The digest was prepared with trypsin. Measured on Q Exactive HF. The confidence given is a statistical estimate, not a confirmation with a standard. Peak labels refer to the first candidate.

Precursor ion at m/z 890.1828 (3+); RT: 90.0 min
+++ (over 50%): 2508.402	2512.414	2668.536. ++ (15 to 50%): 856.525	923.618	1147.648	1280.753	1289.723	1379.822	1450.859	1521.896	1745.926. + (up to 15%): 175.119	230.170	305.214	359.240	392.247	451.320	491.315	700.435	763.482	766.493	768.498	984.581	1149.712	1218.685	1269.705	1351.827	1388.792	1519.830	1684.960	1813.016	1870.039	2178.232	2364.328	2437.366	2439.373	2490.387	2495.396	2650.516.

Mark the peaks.
precursor (2668.536), y(16) (1745.926), y(12) (1289.723), b(8) (1450.859), b(9) (1521.896), b(7) (1379.822), b(6) (1280.753), b(3) (923.618), y(8) (856.525), y(10) (1147.648), y(9) (984.581), b(12) (1870.039), b(5) (1149.712), y(11) (1218.685), y(13) (1388.792), b(10) (1684.960), y(17) (2178.232), y(14) (1519.830), y(1) (175.119), b(11) (1813.016), y(6) (700.435), intact tag (305.214), a(7) (1351.827), b(1) (392.247), y(3) (359.240), b(2) (491.315)

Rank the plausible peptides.
(+304.21)-SVK(+304.21)PEMVAAYQGVLVELAR [0.99]

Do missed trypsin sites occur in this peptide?
Count: 0.

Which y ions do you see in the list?
y1, y3, y6, y8, y9, y10, y11, y12, y13, y14, y16 and y17.

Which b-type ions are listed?
b1, b2, b3, b5, b6, b7, b8, b9, b10, b11 and b12.